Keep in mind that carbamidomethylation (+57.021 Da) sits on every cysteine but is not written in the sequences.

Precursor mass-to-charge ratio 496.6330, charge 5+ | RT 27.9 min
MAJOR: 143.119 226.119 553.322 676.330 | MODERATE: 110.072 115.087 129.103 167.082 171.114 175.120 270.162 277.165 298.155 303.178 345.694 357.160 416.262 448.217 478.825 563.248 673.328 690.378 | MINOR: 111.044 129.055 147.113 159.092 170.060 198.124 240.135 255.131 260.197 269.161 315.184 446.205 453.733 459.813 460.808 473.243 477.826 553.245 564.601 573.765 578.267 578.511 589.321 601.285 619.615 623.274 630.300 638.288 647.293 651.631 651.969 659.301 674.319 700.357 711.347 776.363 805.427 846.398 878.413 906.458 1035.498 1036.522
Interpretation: AVPQMPTGM[Oxidation]EKEEESEHHLQR (low, 50%) or AVPQM[Oxidation]PTGMEKEEESEHHLQR (low, 45%)
Assigned peaks under the best match: immonium H 110.072, a2 143.119, b2 171.114, y1 175.120, y4²⁺ 277.165, y2 303.178, y5²⁺ 345.694, int. PQM 357.160, y3 416.262, y7²⁺ 453.733, y4 553.322, y9-H2O²⁺ 573.765, y10-H2O²⁺ 638.288, y10²⁺ 647.293, y16³⁺ 651.631, y16³⁺ 13C 651.969, y5 690.378, y11²⁺ 711.347, y7 906.458, y8 1035.498

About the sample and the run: The sample was obtained from Homo sapiens. The protein sample was treated with trypsin for digestion. For these spectra the fragmentation method was HCD.